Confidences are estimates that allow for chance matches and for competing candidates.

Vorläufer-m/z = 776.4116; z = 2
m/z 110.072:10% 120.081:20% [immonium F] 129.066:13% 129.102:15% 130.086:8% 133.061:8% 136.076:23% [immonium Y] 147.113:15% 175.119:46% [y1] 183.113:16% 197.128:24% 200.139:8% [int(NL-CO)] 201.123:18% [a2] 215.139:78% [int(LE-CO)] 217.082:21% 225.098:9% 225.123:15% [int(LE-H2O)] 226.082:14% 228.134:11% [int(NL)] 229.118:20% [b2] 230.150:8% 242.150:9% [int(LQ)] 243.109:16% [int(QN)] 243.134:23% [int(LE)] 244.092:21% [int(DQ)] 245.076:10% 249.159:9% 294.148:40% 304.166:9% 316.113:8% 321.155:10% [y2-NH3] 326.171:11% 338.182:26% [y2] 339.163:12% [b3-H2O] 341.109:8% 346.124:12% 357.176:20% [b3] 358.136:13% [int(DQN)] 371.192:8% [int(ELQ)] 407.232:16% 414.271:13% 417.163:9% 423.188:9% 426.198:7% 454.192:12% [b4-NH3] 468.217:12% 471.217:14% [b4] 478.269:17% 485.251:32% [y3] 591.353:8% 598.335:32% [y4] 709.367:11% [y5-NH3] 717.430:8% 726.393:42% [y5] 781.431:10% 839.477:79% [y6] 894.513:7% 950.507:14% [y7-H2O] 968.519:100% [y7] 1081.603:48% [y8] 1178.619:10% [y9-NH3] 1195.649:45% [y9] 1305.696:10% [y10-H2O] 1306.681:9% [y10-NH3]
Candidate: LDQNLELQLFYR (very high, 99%)
Mods: none | Theoretical neutral mass: 1550.8093 Da | Bond coverage: 10 of 11 | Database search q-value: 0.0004 | Residues whose order the peaks leave open: L1-D2

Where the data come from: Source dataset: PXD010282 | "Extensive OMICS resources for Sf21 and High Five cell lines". The study's record names Spodoptera frugiperda and Trichoplusia ni. Recorded for this sample: strain: Sf21; material: cells; extract: tryptic peptides, high pH reversed-phase prefractionated; method: MaxQuant Andromeda peak list, HCD FTMS. Digestion: trypsin. Where isotope peaks gave a fragment's charge, it was converted to its singly charged m/z.